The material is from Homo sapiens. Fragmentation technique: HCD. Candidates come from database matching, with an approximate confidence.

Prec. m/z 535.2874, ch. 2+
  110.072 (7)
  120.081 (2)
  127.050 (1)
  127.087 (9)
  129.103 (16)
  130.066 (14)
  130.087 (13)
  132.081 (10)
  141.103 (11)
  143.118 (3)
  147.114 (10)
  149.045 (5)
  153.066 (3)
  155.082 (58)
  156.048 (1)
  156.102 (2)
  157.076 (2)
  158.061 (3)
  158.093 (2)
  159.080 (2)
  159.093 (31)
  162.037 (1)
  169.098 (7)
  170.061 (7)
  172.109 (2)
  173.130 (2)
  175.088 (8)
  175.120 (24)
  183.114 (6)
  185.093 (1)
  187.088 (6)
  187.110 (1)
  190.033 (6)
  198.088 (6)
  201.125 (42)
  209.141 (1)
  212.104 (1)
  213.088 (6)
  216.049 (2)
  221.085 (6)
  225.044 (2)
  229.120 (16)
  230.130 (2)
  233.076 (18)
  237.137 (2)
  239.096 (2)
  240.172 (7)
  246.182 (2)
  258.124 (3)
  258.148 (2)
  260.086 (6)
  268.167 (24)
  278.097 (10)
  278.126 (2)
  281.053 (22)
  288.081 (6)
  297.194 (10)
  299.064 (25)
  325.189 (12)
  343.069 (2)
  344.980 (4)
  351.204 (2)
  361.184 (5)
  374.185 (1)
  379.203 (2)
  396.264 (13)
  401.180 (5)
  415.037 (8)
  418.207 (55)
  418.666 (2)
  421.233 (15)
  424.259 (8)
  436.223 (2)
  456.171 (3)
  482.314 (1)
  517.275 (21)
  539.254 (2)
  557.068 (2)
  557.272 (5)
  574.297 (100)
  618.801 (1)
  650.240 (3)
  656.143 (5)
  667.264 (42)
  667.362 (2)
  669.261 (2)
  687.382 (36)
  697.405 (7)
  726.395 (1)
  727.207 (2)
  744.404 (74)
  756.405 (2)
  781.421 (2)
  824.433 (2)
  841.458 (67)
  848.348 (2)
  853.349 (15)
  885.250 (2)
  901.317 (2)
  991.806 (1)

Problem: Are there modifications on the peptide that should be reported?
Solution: No, nothing to report.

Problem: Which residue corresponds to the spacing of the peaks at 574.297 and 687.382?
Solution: The separation is 113.085, consistent with leucine or isoleucine (L/I) at residue mass 113.084.

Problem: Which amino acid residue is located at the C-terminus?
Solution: It is arginine (R).

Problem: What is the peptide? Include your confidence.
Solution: VEPGLGVGGER, probability 99%

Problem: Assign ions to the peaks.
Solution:
  175.120 y1
  361.184 y3
  418.207 y4
  517.275 y5
  574.297 y6
  687.382 y7
  744.404 y8
  841.458 y9
  421.233 y9^2
  229.120 b2
  158.093 y1-NH3
  401.180 y4-NH3
  557.272 y6-NH3
  726.395 y8-H2O
  824.433 y9-NH3
  201.125 a2
  127.087 internal-PG-CO
  155.082 internal-PG
  268.167 internal-PGL
  325.189 internal-PGLG
  424.259 internal-PGLGV

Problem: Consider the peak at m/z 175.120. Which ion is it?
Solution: That peak, m/z 175.120, is y1: the last residue (R), charge 1+.

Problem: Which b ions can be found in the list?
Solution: b2.

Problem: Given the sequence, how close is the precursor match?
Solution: The m/z calculates to 535.2855, so the error is +3.6 ppm.